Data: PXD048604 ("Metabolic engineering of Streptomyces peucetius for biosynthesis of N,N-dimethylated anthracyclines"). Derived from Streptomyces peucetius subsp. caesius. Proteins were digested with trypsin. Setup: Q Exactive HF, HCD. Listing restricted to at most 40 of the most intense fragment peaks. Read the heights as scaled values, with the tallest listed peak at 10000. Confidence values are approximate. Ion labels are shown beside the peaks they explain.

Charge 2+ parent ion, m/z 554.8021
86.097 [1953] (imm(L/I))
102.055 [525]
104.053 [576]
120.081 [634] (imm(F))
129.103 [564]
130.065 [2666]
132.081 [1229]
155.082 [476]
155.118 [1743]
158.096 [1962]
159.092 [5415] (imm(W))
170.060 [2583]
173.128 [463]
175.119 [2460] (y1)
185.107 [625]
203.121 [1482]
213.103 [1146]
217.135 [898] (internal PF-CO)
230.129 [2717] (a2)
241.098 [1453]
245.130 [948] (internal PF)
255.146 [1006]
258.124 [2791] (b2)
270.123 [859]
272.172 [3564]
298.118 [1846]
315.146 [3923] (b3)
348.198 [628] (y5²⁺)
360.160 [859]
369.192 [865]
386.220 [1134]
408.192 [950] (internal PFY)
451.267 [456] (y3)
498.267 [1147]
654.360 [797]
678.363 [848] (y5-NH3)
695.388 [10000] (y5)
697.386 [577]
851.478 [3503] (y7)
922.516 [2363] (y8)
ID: WAGVPFYLR
Assignment confidence: 99%
Mods: none
Elemental formula: C56H77N13O11
Error: +2.8 ppm
Protein's organism: Streptomyces peucetius
Order taken from the database: P5-F6, Y7-L8